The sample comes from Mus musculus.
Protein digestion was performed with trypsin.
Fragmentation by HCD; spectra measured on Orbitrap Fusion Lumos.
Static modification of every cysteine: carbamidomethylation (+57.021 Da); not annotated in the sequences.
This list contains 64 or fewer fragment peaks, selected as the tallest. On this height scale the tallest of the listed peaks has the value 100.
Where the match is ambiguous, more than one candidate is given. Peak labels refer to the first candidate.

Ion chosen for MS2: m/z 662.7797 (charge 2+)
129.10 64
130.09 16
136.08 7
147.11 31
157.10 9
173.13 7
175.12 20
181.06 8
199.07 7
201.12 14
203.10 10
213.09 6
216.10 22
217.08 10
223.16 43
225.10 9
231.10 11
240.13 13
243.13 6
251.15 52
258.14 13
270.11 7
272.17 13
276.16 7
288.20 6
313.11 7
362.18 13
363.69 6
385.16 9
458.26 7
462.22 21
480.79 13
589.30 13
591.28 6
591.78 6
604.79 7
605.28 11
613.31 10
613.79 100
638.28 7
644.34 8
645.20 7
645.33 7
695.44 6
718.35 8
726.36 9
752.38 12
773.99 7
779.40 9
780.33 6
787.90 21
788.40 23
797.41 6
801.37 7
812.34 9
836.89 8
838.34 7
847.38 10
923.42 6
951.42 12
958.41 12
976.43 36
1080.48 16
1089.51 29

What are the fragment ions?
y1-H2O (129.10), y1-NH3 (130.09), y1 (147.11), a2 (223.16), int LE (243.13), b2 (251.15), y2-H2O (258.14), y2 (276.16), b3-H2O (362.18), b6(2+) (385.16), y4-H3PO4 (458.26), y5-H3PO4 (589.30), parent-H3PO4(2+) (613.79), b5 (638.28), y6-H3PO4 (718.35), b7-H3PO4 (838.34), y7-H3PO4 (847.38), b8-H3PO4 (951.42), y8-H3PO4 (976.43), b9-H3PO4 (1080.48), y9-H3PO4 (1089.51)

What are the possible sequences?
1) HLEEEMS[Phospho]LEK (99%)

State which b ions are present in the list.
b2, b5 and b6.

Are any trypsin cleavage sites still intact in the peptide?
No site was missed.

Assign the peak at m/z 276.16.
The ion at m/z 276.16 is y2, corresponding to the last 2 residues (EK), charge 1+.